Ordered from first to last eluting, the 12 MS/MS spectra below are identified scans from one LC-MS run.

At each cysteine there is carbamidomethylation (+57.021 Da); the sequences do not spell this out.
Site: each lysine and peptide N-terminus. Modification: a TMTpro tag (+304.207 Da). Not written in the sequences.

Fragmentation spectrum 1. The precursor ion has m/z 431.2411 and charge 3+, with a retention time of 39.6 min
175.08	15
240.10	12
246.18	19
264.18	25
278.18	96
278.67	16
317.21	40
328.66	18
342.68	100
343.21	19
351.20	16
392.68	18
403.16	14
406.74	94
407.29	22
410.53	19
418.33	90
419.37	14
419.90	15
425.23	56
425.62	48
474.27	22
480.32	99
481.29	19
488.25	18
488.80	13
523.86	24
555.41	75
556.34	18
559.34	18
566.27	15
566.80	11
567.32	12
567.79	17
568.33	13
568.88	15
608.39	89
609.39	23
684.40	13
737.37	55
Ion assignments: y1 +R at 175.08 | y2 +A at 246.18 | y3 +A at 317.21 | y4 +Y at 480.32 | y5 +Q at 608.39 | y6 +E at 737.37 | b1 +L at 418.33 | b2 +H at 555.41 | b2^2+ at 278.18 | b3 +E at 684.40 | b3^2+ at 342.68 | b4^2+ +Q at 406.74 | b5^2+ +Y at 488.25 | b6^2+ +A at 523.86 | b7^2+ +A at 559.34 | prec-H2O^3+ at 425.23 | b1 M+1 at 419.37 | y4 M+1 at 481.29 | b2 M+1 at 556.34 | y5 M+1 at 609.39
Match: LHEQYAAR [0.99]
PTMs: only the fixed ones | Elemental formula: C51[13C]7H91N15[15N]2O16

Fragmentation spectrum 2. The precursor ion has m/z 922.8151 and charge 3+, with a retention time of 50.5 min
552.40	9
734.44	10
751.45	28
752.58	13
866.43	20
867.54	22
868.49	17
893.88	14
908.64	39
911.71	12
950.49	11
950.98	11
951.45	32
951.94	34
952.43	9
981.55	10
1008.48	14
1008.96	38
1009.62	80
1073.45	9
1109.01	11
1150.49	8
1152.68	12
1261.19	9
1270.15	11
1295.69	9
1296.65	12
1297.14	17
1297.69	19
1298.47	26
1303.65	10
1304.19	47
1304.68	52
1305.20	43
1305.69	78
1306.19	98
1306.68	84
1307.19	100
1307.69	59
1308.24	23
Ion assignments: y2 +TK at 552.40 | y4 +QA at 751.45 | y5 +D at 866.43 | y6 +D at 981.55 | y16^2+ at 950.49 | b15^2+ at 893.88 | b16^2+ +D at 951.45 | b17^2+ +D at 1008.96 | y4-NH3 or y19^3+ at 734.44 | y4 M+1 at 752.58
Match: CTTSNPGRPAGTPALDDQATK [0.90]
PTMs: only the fixed ones | Elemental formula: C103[13C]14H194N30[15N]4O40S

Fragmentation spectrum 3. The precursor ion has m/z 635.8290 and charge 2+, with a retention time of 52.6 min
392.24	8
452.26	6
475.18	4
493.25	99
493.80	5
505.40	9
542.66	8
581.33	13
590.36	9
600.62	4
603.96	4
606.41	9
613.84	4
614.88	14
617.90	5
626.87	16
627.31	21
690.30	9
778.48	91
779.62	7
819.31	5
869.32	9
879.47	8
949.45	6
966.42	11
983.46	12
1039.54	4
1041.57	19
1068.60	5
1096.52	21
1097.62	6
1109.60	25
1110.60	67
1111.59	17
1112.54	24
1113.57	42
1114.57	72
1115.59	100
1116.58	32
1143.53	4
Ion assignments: y6 at 690.30 | y7 +E at 819.31 | b1 +F at 452.26 | b2 +E at 581.33 | b4 +CQ at 869.32 | b6 +GG at 983.46 | b7 +I at 1096.52 | b6-NH3 at 966.42 | a7 at 1068.60 | prec-H2O^2+ at 626.87 | b7 M+1 at 1097.62
Match: FECQGGIR [0.90]
PTMs: only the fixed ones | Elemental formula: C48[13C]7H88N14[15N]2O16S

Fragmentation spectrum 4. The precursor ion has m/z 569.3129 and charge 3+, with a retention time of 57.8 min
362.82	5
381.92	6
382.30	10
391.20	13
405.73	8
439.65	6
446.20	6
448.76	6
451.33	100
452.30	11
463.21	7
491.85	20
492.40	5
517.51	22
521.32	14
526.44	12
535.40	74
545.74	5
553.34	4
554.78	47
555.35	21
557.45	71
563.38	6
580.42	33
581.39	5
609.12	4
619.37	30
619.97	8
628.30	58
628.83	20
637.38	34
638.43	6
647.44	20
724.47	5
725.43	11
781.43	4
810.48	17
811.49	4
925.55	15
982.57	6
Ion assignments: y1 +K at 451.33 | y2 +E at 580.42 | y3 +G at 637.38 | y4 +S at 724.47 | y4^2+ at 362.82 | y5 +G at 781.43 | y5^2+ at 391.20 | y6^2+ +D at 448.76 | b4 at 647.44 | b5 +Y at 810.48 | b5^2+ at 405.73 | b6 +D at 925.55 | b6^2+ at 463.21 | b7 +G at 982.57 | b7^2+ at 491.85 | b8^2+ +S at 535.40 | b10^2+ +GE at 628.30 | y5-H2O^2+ at 382.30 | y7-H2O^2+ at 521.32 | b8-H2O^2+ at 526.44 | b9-H2O^2+ at 554.78 | y3-H2O or b10-H2O^2+ at 619.37 | y1 M+1 at 452.30 | y2 M+1 at 581.39 | y3 M+1 at 638.43 | b5 M+1 at 811.49
Match: GLTAYDGSGEK [0.99]
PTMs: only the fixed ones | Elemental formula: C62[13C]14H122N14[15N]4O25

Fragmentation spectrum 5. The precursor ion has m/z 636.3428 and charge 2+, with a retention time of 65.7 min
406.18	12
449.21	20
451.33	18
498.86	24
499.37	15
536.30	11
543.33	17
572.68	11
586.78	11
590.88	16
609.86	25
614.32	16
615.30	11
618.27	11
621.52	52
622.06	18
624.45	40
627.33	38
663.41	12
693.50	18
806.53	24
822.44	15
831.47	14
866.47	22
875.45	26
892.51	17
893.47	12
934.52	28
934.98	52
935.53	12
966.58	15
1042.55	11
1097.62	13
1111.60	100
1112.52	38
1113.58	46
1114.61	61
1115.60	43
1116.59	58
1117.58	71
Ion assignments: y7 at 866.47 | b1 +T at 406.18 | b4 +SSI at 693.50 | b5 +L at 806.53 | b6 +C at 966.58 | b7 +M at 1097.62 | y3-NH3 at 449.21 | prec-H2O^2+ at 627.33
Match: TSSILCMR [0.90]
PTMs: only the fixed ones | Elemental formula: C46[13C]7H95N13[15N]2O16S2

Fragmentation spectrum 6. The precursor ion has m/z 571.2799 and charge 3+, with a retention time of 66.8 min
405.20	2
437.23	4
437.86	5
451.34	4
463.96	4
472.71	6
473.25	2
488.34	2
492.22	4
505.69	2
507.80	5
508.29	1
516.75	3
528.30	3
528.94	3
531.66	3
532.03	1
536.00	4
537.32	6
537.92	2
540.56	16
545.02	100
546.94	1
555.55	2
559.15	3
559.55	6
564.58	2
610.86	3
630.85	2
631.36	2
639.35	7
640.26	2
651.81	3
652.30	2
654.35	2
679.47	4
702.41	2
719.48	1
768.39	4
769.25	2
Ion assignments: y3 +TER at 405.20 | y4 +S at 492.22 | y5 +F at 639.35 | y6 +E at 768.39 | y5 M+1 at 640.26 | y6 M+1 at 769.25
Match: YSFNGAEFSTER [0.90]
PTMs: only the fixed ones | Elemental formula: C70[13C]7H111N17[15N]2O25

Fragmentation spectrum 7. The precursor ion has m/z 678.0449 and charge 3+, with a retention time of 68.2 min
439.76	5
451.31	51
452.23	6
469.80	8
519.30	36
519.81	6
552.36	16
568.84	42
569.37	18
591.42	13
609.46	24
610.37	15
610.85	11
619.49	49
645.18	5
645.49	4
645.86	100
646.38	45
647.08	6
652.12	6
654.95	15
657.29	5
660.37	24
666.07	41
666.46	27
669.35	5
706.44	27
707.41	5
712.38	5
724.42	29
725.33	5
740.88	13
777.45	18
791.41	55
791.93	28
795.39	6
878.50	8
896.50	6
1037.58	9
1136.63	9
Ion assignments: y1 +K at 451.31 | y2 +T at 552.36 | y3 +G at 609.46 | y4 +D at 724.42 | y5 +A at 795.39 | y6 +T at 896.50 | b7^2+ at 469.80 | b8 +V at 1037.58 | b8^2+ at 519.30 | b9 +V at 1136.63 | b9^2+ at 568.84 | b10^2+ +T at 619.49 | b11^2+ +A at 654.95 | b12^2+ +D at 712.38 | b13^2+ +G at 740.88 | y3-H2O at 591.42 | y4-H2O at 706.44 | y5-H2O at 777.45 | y6-H2O at 878.50 | b11-H2O^2+ at 645.86 | b14^2+ or b6-H2O at 791.41 | y1 M+1 at 452.23 | y4 M+1 at 725.33
Match: GGGYAVEVVTADGTK [0.99]
PTMs: only the fixed ones | Elemental formula: C77[13C]14H148N18[15N]4O29

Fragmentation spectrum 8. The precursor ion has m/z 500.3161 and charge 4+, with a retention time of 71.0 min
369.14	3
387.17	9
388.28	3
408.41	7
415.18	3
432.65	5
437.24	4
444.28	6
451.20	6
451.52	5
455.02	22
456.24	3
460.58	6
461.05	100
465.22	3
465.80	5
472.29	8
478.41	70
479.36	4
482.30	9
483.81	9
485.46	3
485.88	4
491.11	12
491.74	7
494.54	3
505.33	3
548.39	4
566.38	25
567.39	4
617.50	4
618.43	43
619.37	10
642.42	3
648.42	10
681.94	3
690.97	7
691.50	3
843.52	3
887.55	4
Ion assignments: y2 +DK at 566.38 | y6^2+ at 642.42 | y7^2+ +P at 690.97 | y7^3+ at 461.05 | b2 +VT at 505.33 | b3 +I at 618.43 | b6 +PDG at 887.55 | b6^2+ at 444.28 | y2-H2O at 548.39 | y2 M+1 at 567.39 | b3 M+1 at 619.37
Match: VTIPDGLKDK [0.99]
PTMs: only the fixed ones | Elemental formula: C72[13C]21H159N15[15N]6O25

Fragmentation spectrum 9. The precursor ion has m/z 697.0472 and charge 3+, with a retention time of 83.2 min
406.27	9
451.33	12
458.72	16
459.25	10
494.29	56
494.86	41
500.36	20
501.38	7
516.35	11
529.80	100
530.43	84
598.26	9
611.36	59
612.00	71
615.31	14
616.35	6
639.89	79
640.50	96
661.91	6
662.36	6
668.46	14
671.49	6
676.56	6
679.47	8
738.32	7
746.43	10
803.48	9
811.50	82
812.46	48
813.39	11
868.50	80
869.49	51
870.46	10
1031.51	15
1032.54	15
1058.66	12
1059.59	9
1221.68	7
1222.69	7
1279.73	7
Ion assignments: y4 at 500.36 | y5 +D at 615.31 | y7 +PV at 811.50 | y7^2+ at 406.27 | y8 +G at 868.50 | y9 +Y at 1031.51 | y9^2+ at 516.35 | b5 at 803.48 | b7^2+ +LA at 494.29 | b8 +A at 1058.66 | b8^2+ at 529.80 | b9 +Y at 1221.68 | b9^2+ at 611.36 | b10^2+ +G at 639.89 | y5-NH3 at 598.26 | b4-NH3 at 671.49 | b11-H2O^2+ at 679.47 | y4 M+1 at 501.38 | y5 M+1 at 616.35 | y7 M+1 at 812.46 | y8 M+1 at 869.49 | b8 M+1 at 1059.59
Match: QLAADLAAYGPVDPVER [0.90]
PTMs: only the fixed ones | Elemental formula: C87[13C]7H150N22[15N]2O29

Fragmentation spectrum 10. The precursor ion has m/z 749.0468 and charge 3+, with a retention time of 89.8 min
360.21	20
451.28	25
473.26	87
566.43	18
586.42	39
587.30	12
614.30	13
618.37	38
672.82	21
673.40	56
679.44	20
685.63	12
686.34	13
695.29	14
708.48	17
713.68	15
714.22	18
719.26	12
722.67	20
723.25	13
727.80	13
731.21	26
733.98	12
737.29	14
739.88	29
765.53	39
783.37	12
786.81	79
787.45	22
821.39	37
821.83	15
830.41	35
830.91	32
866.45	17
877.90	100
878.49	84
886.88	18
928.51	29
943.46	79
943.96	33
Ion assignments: y3 +QGR at 360.21 | y4 +I at 473.26 | y5 +I at 586.42 | y6 +S at 673.40 | y8^2+ +DL at 451.28 | b3 +AEL at 618.37 | b4 +F at 765.53 | b5 +Y at 928.51 | b9^2+ at 672.82 | b11^2+ +DL at 786.81 | b12^2+ +S at 830.41 | b13^2+ +I at 886.88 | b14^2+ +I at 943.46 | b12-H2O^2+ at 821.39 | b13-H2O^2+ at 877.90 | y5 M+1 at 587.30
Match: AELFYDDDADLSIIQGR [0.99]
PTMs: only the fixed ones | Elemental formula: C93[13C]7H154N22[15N]2O34

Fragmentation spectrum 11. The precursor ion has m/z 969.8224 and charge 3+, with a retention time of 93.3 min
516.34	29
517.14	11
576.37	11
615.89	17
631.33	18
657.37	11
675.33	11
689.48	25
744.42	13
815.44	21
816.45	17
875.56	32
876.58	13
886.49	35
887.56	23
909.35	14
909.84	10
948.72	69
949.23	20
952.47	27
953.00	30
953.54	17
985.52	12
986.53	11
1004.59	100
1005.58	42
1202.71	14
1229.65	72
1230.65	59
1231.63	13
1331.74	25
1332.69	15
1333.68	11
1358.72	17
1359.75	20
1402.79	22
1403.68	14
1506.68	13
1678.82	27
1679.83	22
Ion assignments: y4 at 516.34 | y5 +D at 631.33 | y6 +L at 744.42 | y7 +A at 815.44 | y8 +A at 886.49 | y9 +V at 985.52 | y11 +PF at 1229.65 | y12 +E at 1358.72 | y17^2+ at 952.47 | b3 +LSA at 576.37 | b4 +I at 689.48 | b6 +GE at 875.56 | b7 +E at 1004.59 | b9 +PT at 1202.71 | b10 +E at 1331.74 | b11 +A at 1402.79 | b13 +M[+15.9949]E at 1678.82 | b6 M+1 at 876.58 | y8 M+1 at 887.56 | b7 M+1 at 1005.58 | y11 M+1 at 1230.65 | b10 M+1 at 1332.69 | b11 M+1 at 1403.68 | b13 M+1 at 1679.83
Match: LSAIGEEPTEAM[+15.9949]EPFVAALDGFHR [0.99]
PTMs: oxidation on M12 | Elemental formula: C123[13C]7H200N30[15N]2O41S

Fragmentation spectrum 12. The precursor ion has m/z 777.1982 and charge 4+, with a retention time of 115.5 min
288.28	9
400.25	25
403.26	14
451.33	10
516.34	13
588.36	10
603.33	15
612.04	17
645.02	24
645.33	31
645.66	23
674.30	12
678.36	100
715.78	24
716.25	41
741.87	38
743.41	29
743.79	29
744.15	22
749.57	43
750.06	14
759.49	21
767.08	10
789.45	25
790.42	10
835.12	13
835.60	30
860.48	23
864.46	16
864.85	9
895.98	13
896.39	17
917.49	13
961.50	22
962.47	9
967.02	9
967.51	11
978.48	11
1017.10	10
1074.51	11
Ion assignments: y2 +LR at 288.28 | y3 +D at 403.26 | y4 +L at 516.34 | y5 +S at 603.33 | y6 +A at 674.30 | y7 +D at 789.45 | y8 +A at 860.48 | y9 +T at 961.50 | y10 +L at 1074.51 | y18^2+ at 978.48 | b11^2+ at 917.49 | b12^2+ +V at 967.02 | y7 M+1 at 790.42 | y9 M+1 at 962.47
Match: KGENIEQLLEAVVLTADASLDLR [0.99]
PTMs: only the fixed ones | Elemental formula: C124[13C]14H235N31[15N]4O44

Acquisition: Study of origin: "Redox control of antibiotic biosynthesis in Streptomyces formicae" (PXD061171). Material from Streptomyces formicae was analysed. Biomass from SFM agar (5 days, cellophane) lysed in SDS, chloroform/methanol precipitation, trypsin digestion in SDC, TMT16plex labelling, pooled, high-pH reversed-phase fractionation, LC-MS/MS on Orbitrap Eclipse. Experimental condition: material: whole-cell biomass; medium: SFM agar; time: 5 days growth. Digested with trypsin. Acquired on Orbitrap Eclipse with CID. Fragments were measured at unit resolution, so match them within 0.5 m/z.